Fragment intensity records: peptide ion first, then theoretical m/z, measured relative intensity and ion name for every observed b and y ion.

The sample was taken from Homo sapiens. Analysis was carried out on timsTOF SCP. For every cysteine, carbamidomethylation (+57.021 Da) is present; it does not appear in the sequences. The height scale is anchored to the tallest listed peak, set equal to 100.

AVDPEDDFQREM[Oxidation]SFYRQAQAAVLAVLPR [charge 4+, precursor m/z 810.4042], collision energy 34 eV
286.1397[92] <b3>
385.2558[100] <y3>
484.3242[22] <y4>
555.3613[55] <y5>
668.4454[67] <y6>
742.2890[36] <b7>

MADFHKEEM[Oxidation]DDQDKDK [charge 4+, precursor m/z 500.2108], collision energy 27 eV
317.1638[80] <y5²⁺>
318.1118[59] <b3>
374.6772[100] <y6²⁺>
390.2347[54] <y3>
430.1920[62] <b7²⁺>
505.2617[38] <y4>
602.2391[42] <b5>
633.3203[49] <y5>
683.2579[76] <b11²⁺>
748.3472[54] <y6>
767.3279[53] <y12²⁺>
863.3741[18] <y7>

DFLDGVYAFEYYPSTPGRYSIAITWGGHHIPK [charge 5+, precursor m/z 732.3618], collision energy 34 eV
373.2088[100] <y7²⁺>
494.3085[38] <y4>
647.3035[64] <b6>
665.3749[6] <y12²⁺>
745.4104[40] <y7>
810.3668[41] <b7>
881.4040[34] <b8>
931.4897[22] <y8>
1028.4724[57] <b9>
1157.5150[38] <b10>
1169.6082[33] <y21²⁺>
1389.1953[6] <y24²⁺>

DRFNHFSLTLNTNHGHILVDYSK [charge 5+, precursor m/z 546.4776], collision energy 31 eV
272.1353[75] <b2>
397.2082[94] <y3>
409.1906[97] <b6²⁺>
452.7067[53] <b7²⁺>
512.2351[93] <y4>
533.2466[27] <b4>
559.7725[91] <b9²⁺>
670.3056[100] <b5>
724.3876[69] <y6>
974.5306[98] <y8>
1118.5377[76] <b9>

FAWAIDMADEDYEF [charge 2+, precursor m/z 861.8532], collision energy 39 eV
295.1288[51] <y2>
405.1921[71] <b3>
458.1922[100] <y3>
476.2292[80] <b4>
573.2191[37] <y4>
589.3133[53] <b5>
704.3402[81] <b6>
817.2886[46] <y6>
835.3807[35] <b7>
888.3257[25] <y7>
906.4178[44] <b8>
1019.3663[39] <y8>
1021.4448[34] <b9>
1134.3932[13] <y9>
1150.4874[12] <b10>
1265.5143[34] <b11>

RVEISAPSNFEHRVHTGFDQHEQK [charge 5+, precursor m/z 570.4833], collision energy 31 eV
385.2194[70] <b3>
404.2140[63] <y3>
466.2170[43] <y7²⁺>
498.3035[69] <b4>
541.2729[34] <y4>
585.3355[96] <b5>
656.3726[58] <b6>
669.3315[62] <y5>
741.3658[47] <y12²⁺>
840.4574[53] <b8>
947.9508[100] <y15²⁺>
988.4483[46] <y8>
1048.4883[62] <y17²⁺>
1089.4960[6] <y9>

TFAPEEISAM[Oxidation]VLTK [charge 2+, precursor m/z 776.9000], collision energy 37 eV
248.1605[34] <y2>
249.1234[30] <b2>
320.1605[50] <b3>
361.2445[45] <y3>
417.2133[27] <b4>
460.3130[45] <y4>
546.2559[21] <b5>
607.3484[38] <y5>
675.2985[33] <b6>
678.3855[26] <y6>
765.4175[100] <y7>
788.3825[23] <b7>
875.4146[16] <b8>
878.5016[26] <y8>
946.4517[28] <b9>
1007.5442[16] <y9>
1136.5868[23] <y10>
1233.6395[43] <y11>
1304.6766[9] <y12>

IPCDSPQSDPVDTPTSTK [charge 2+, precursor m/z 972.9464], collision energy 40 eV
533.2930[72] <y5>
573.2337[72] <b5>
634.3406[100] <y6>
945.4888[44] <y9>
1000.4041[53] <b9>